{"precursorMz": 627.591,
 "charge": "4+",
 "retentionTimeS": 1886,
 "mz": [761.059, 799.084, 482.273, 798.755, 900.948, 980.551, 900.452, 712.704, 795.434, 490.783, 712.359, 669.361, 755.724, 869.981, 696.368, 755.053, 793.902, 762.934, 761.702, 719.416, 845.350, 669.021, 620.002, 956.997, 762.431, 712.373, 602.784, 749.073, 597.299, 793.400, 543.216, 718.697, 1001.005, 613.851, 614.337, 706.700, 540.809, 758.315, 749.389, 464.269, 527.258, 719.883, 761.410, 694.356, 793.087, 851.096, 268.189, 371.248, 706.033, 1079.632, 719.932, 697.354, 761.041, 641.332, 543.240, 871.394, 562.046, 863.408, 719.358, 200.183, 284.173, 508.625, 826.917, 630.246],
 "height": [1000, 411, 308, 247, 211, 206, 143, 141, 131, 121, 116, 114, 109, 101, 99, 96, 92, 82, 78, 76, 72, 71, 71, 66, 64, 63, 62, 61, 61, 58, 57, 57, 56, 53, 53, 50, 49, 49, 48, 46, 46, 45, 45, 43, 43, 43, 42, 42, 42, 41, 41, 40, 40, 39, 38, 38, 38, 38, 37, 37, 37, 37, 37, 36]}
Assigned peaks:
761.059 → y20+++
799.084 → y21+++ isotope
482.273 → y4
798.755 → y21+++
980.551 → y9
795.434 → y7
490.783 → y9++
669.361 → y18+++ isotope
869.981 → y16++
696.368 → y6
762.934 → y14++ isotope
669.021 → y18+++
762.431 → y14++
597.299 → y5
613.851 → y11++
527.258 → b9-H2O++
1079.632 → y10
641.332 → b11++
284.173 → y2
508.625 → y14+++
Best hit: IIFEEHSQSPLFVGKVVDPTHK, probability 99%
Formula: C116H179N29O33
Calculated monoisotopic mass: 2506.3220 Da
Cleavages seen: 13 of 21
Measured neutral mass: 2506.335 Da
Order taken from the database: F3-E4, E5-H6, S7-Q8, S9-L11, G14-K15, P19-T20, H21-K22

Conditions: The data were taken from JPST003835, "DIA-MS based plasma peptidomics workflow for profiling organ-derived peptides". The sample originates from Mus musculus. Experimental condition: material: liver; extract: endogenous peptide extract. Proteolytic digestion was not part of the sample preparation. Acquisition instrument: timsTOF HT.